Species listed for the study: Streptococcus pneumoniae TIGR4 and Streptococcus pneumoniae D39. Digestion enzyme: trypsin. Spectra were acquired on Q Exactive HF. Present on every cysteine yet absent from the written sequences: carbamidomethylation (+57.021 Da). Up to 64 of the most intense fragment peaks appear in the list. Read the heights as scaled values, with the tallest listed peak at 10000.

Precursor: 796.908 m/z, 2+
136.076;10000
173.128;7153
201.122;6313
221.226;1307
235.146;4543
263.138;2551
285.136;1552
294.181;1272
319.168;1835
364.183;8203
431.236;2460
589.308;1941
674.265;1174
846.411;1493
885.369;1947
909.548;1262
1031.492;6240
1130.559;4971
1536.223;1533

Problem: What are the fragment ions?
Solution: 294.181 is y2; 431.236 is y3; 589.308 is y5; 846.411 is y7; 1031.492 is y9; 1130.559 is y10; 201.122 is b2; 364.183 is b3; 173.128 is a2; 235.146 is YV-CO internal; 263.138 is YV internal; 285.136 is HF internal; 136.076 is immonium Y

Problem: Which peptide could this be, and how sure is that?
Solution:
1) SIYVVGQEQSAHFK | 99%

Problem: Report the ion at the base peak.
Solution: Peak at m/z 136.076, assigned immonium Y: the immonium ion of tyrosine.

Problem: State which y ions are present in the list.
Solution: y2, y3, y5, y7, y9 and y10.

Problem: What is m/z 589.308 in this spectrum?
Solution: The peak at m/z 589.308 belongs to y5, i.e. the last 5 residues (SAHFK), charge 1+.